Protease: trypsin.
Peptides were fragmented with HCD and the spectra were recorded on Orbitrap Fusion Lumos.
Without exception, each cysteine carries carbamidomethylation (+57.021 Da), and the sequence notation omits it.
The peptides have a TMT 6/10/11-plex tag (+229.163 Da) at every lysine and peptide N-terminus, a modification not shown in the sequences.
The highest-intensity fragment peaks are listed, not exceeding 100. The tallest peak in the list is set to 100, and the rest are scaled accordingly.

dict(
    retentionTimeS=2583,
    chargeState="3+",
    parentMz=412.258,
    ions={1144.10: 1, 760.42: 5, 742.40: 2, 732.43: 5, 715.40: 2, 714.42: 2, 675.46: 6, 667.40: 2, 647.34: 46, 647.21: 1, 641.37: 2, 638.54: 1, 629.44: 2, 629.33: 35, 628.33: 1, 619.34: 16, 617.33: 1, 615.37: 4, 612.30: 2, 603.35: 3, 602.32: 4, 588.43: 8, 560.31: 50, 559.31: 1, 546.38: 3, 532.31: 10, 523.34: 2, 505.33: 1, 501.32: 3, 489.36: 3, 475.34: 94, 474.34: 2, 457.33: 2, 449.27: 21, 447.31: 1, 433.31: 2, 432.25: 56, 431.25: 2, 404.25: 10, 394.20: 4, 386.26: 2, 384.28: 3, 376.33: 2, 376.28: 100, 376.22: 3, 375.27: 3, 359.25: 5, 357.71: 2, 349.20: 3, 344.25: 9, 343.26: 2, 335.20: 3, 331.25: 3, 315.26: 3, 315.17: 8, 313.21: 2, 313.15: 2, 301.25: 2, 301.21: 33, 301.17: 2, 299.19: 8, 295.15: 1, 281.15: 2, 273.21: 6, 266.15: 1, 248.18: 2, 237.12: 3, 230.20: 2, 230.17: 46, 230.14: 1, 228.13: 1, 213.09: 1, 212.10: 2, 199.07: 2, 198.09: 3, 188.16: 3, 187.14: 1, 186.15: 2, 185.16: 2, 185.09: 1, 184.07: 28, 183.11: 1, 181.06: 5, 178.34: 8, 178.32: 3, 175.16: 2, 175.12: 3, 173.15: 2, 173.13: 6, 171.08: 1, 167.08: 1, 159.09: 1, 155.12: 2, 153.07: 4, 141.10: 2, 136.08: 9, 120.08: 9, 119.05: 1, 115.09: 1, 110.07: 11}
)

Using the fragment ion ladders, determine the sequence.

The precursor's neutral mass is 1233.752 Da, given m/z 412.258 and charge 3+.

y series, C-terminal end first, starting from the mass of water plus a proton (19.018):
y1 376.28: +357.26 = K(+229.16)
y2 475.34: +99.06 = V
y3 588.43: +113.09 = L/I
y4 675.46: +87.03 = S
Spacing between the final y ion and MH+: 559.30 = a stretch that the mass alone does not identify

The b-ion series, read from the N-terminus, with a start of 1.007 (one proton):
b1 301.21: +300.20 = A with the terminal +229.16
b2 432.25: +131.04 = M
b3 560.31: +128.06 = Q
b4 647.34: +87.03 = S
b5 760.42: +113.08 = L/I
From: last b ion; to: whole peptide (MH+ - H2O); difference: 456.33 = perhaps K(+229.16) + V (order unknown)

For the matched peptide, AMQSLVK, the calculated mass is 1233.752 Da. Note that the steps do not separate L from I.

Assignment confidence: 0.95
Peak assignments: 230.17 tag ion, 273.21 a(1), 301.21 b(1), 359.25 y(1)-NH3, 376.28 y(1), 404.25 a(2), 432.25 b(2), 475.34 y(2), 532.31 a(3), 560.31 b(3), 588.43 y(3), 619.34 a(4), 629.33 b(4)-H2O, 647.34 b(4), 675.46 y(4), 732.43 a(5), 760.42 b(5)